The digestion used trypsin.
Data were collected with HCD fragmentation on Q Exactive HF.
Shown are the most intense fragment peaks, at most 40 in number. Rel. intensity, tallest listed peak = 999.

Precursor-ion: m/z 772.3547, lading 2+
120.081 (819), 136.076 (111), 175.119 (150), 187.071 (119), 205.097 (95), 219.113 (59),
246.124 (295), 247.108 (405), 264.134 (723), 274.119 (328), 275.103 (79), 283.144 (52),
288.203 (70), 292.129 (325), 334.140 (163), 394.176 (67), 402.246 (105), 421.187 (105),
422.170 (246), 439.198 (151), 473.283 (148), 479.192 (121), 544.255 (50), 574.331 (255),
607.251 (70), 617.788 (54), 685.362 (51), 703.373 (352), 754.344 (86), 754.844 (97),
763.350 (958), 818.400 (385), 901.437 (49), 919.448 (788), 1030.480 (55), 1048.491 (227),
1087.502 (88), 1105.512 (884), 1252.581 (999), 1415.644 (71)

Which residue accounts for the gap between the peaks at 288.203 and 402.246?
Measured gap 114.043 versus residue mass 114.043: a match to asparagine (N).

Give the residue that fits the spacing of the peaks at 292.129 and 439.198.
Delta = 147.069; match: phenylalanine (F) (residue mass 147.068).

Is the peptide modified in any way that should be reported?
No, there is none to report.

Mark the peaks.
y1 +R 175.12, y2 +L 288.20, y3 +N 402.25, y4 +A 473.28, y5 +T 574.33, y6 +E 703.37, y7 +D 818.40, y8 +T 919.45, y9 +E 1048.49, y10 +G 1105.51, y11 +F 1252.58, y12 +Y 1415.64, b2 +QY 292.13, b3 +F 439.20, y6-18 685.36, y8-18 901.44, y9-18 1030.48, y10-18 1087.50, y10-18^2+ 544.26, y11-18^2+ 617.79, b2-18 274.12, b2-17 275.10, b3-18 421.19, b3-17 422.17, b4-17 479.19, b5-18 607.25, a2 264.13, precursor-18^2+ 763.35, internal-GE 187.07, internal-FG 205.10, internal-FGE 334.14, imm. F 120.08, imm. Y 136.08

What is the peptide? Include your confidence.
QYFGETDETANLR
Match confidence: 0.99